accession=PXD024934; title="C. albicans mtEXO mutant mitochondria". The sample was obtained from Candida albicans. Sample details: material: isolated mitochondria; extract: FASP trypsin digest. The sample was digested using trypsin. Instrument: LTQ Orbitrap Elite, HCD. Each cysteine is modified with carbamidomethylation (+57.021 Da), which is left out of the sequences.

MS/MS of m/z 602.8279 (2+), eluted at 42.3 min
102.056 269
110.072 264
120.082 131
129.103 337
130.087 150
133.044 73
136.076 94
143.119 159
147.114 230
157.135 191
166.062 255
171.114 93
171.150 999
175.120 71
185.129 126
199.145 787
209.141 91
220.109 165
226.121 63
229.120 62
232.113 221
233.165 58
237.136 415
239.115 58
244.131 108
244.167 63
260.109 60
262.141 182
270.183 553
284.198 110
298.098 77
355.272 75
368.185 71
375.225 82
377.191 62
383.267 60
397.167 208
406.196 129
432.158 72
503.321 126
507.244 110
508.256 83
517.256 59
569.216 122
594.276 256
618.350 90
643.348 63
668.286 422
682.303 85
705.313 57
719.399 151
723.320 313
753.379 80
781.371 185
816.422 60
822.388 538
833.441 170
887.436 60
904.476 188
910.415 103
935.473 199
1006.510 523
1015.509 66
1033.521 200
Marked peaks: 171.150 -> a2, 199.145 -> b2, 270.183 -> b3, 822.388 -> y8, 1006.510 -> y10, 129.103 -> y1-H2O, 723.320 -> y7, 102.056 -> immonium E, 594.276 -> y6, 147.114 -> y1, 935.473 -> y9, 157.135 -> internal-AI-CO, 262.141 -> y2, 143.119 -> internal-VA-CO, 130.087 -> y1-NH3, 406.196 -> y4, 185.129 -> internal-AI, 284.198 -> internal-VAI, 507.244 -> y5, 244.131 -> y2-H2O, 171.114 -> internal-VA, 355.272 -> a4, 229.120 -> internal-VE, 383.267 -> b4, 705.313 -> y7-H2O
Proposed sequence: VVAIVESTSGDK
Assignment confidence: 0.99
Chemical formula: C51H89N13O20
Calculated mass: 1203.6347 Da
Matched intensity: 57%
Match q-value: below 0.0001
From protein: Acetyl-CoA hydrolase (ACH1, P83773)
Protein positions: 223-234
Protein's organism: Candida albicans
Neutral mass: 1203.641 Da
Order not shown by the fragments: S9-G10